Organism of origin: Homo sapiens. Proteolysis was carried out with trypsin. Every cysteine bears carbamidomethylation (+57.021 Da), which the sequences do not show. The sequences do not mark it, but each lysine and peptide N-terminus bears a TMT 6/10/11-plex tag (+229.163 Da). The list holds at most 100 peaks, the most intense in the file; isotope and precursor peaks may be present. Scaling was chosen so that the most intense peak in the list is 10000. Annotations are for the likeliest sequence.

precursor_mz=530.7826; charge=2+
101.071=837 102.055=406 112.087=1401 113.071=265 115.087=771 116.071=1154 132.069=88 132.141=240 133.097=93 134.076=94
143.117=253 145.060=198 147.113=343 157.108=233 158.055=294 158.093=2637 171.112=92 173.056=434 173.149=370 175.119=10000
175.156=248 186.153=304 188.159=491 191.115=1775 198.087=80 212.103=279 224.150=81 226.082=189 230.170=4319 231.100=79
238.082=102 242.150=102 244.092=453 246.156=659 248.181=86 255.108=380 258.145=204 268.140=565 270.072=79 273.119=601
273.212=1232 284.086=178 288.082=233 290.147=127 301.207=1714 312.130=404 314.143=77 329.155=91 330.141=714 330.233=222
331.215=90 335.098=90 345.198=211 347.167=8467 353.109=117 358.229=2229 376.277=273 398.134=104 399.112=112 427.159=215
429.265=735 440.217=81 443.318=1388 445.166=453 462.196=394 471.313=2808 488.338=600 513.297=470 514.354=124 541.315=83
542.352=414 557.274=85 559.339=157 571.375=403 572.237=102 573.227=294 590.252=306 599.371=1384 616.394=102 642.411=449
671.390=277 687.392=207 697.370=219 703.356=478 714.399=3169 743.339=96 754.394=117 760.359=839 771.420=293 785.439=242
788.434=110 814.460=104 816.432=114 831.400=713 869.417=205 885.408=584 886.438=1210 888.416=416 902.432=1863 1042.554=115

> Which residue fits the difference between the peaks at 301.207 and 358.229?
gap=57.022; residue=glycine (G); residue mass=57.021

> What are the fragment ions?
immonium Q = 101.071 | immonium R-NH3 = 112.087 | int(GL-CO) = 143.117 | int(DG-CO) = 145.060 | y1-H2O = 157.108 | y1-NH3 = 158.093 | int(GL) = 171.112 | int(DG) = 173.056 | y1 = 175.119 | whole tag = 230.170 | int(LQ) = 242.150 | int(QD) = 244.092 | y2-NH3 = 273.119 | a1 = 273.212 | int(DGD) = 288.082 | y2 = 290.147 | b1 = 301.207 | y3-H2O = 329.155 | y3-NH3 = 330.141 | a2 = 330.233 | y3 = 347.167 | b2 = 358.229 | a3 = 443.318 | y4-NH3 = 445.166 | y4 = 462.196 | b3 = 471.313 | a4 = 571.375 | y5-H2O = 572.237 | y5-NH3 = 573.227 | y5 = 590.252 | b4 = 599.371 | b5-NH3 = 697.370 | b5 = 714.399 | y7-NH3 = 743.339 | b6-NH3 = 754.394 | y7 = 760.359 | b6 = 771.420 | b7-NH3 = 869.417 | b7 = 886.438

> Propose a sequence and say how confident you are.
AGLQDGDR [0.99]